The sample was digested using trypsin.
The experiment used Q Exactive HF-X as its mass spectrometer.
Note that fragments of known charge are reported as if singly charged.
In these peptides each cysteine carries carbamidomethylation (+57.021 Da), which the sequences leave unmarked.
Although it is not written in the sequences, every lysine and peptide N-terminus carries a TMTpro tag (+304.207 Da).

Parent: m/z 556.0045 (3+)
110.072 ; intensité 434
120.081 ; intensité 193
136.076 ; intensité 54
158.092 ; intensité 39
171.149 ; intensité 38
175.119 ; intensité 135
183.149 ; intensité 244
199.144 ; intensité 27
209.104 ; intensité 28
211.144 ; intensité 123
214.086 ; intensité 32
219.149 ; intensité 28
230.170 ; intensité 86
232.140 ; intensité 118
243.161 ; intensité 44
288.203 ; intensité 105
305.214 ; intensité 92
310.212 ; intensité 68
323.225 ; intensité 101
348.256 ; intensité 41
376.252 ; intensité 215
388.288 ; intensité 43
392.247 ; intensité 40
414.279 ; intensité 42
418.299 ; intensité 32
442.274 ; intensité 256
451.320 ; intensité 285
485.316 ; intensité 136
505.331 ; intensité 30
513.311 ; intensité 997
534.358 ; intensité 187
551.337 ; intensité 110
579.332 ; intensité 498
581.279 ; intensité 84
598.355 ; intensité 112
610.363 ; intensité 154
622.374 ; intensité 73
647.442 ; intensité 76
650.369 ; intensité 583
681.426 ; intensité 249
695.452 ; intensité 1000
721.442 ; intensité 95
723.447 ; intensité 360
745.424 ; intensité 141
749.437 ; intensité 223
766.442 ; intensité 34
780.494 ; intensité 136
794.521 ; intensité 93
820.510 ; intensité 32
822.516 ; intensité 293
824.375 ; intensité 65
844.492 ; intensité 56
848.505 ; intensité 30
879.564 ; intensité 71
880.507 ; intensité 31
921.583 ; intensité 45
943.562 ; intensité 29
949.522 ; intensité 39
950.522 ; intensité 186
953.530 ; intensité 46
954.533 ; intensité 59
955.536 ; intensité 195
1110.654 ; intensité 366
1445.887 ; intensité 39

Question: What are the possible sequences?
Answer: AHPIVVFM(ox)K 0.99

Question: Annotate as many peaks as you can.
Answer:
110.072 immonium H
120.081 immonium F
305.214 intact tag
310.212 internal PIV
348.256 a1
376.252 b1
451.320 y1
485.316 a2
513.311 b2
534.358 y2-CH4SO
598.355 y2
610.363 b3
681.426 y3-CH4SO
695.452 a4
723.447 b4
745.424 y3
780.494 y4-CH4SO
794.521 a5
822.516 b5
844.492 y4
879.564 y5-CH4SO
921.583 b6
943.562 y5

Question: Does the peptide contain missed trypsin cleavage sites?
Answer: No missed sites.